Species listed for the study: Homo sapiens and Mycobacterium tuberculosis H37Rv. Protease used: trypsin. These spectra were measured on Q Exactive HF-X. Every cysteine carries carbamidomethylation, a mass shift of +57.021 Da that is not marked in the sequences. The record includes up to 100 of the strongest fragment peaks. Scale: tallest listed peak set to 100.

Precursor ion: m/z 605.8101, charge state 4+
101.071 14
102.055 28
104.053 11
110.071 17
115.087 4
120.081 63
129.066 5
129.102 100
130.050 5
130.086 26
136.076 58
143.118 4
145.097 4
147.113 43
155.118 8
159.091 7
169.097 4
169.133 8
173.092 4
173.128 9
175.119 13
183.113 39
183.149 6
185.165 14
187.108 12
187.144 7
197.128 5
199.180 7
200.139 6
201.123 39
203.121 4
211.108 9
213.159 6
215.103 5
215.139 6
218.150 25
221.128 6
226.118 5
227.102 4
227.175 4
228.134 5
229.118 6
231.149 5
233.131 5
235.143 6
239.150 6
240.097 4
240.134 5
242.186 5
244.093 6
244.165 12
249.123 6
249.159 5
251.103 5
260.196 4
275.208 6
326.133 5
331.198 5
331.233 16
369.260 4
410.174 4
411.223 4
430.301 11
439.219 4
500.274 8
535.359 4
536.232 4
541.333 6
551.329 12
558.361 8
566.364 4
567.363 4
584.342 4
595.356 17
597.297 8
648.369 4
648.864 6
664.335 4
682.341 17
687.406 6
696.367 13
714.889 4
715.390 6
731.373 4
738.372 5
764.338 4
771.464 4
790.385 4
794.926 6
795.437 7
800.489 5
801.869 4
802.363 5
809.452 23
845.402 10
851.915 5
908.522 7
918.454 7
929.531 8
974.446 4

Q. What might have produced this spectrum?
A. EVDLKDYEDQQKQ(deam)LEQVIAK [0.90]

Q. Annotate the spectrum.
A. immonium Q at 101.07 | a1 at 102.06 | y1-H2O at 129.10 | y1-NH3 at 130.09 | immonium Y at 136.08 | y1 at 147.11 | y2-H2O at 200.14 | a2 at 201.12 | b2-H2O at 211.11 | y2 at 218.15 | b2 at 229.12 | b3-H2O at 326.13 | y3 at 331.23 | y4 at 430.30 | b4-H2O at 439.22 | KQ(deam)LE internal at 500.27 | KDYE internal at 536.23 | y5-NH3 at 541.33 | y5 at 558.36 | y10-H2O 2+ at 584.34 | y11-H2O 2+ at 648.37 | y11-NH3 2+ at 648.86 | b6-H2O at 682.34 | y6 at 687.41 | y12 2+ at 714.89 | y12 2+ iso1 at 715.39 | y18 3+ at 731.37 | y7 at 800.49 | b13-H2O 2+ at 801.87 | b13-NH3 2+ at 802.36 | b7-H2O at 845.40 | y15 2+ at 918.45 | y8 at 929.53 | b8-H2O at 974.45

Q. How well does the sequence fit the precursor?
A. Calculated m/z 605.8102 implies an error of -0.2 ppm.

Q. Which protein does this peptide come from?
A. Fibrinogen alpha chain (FGA, P02671, Homo sapiens), residues 191 to 210.

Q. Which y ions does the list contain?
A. y1, y2, y3, y4, y5, y6, y7, y8, y12, y15 and y18.